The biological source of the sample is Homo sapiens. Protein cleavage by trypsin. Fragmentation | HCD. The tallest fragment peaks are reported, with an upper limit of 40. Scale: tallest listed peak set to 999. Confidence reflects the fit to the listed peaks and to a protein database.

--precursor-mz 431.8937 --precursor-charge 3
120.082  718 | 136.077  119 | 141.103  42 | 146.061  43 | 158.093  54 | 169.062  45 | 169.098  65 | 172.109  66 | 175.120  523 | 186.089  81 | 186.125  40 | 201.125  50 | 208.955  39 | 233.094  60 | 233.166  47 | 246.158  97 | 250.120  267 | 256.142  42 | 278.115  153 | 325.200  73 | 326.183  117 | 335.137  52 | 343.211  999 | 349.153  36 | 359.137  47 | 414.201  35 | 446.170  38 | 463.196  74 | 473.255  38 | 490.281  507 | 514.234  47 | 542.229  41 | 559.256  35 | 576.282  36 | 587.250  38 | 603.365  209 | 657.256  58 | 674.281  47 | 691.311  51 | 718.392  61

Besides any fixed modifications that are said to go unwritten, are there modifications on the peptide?
Modifications to report: none.

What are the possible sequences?
NYGQLDIFPAR
Estimated confidence: 99%

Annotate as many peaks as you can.
- y(3), 343.211
- imm(F), 120.082
- y(1), 175.120
- y(4), 490.281
- a(2), 250.120
- y(5), 603.365
- b(2), 278.115
- imm(Y), 136.077
- y(3)-NH3, 326.183
- y(2), 246.158
- internal-GQ, 186.089
- b(4), 463.196
- y(3)-H2O, 325.200
- y(3) 2+, 172.109
- internal-PA, 169.098
- y(6), 718.392
- y(1)-NH3, 158.093
- b(3), 335.137
- b(6), 691.311
- b(6)-NH3, 674.281
- internal-PA-CO, 141.103
- b(4)-NH3, 446.170
- y(4)-NH3, 473.255
- b(5), 576.282
- internal-YGQ, 349.153
- b(5)-NH3, 559.256
- internal-GQLD, 414.201

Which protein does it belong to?
Mucin-1 (MUC1, P15941), residues 1190 to 1200.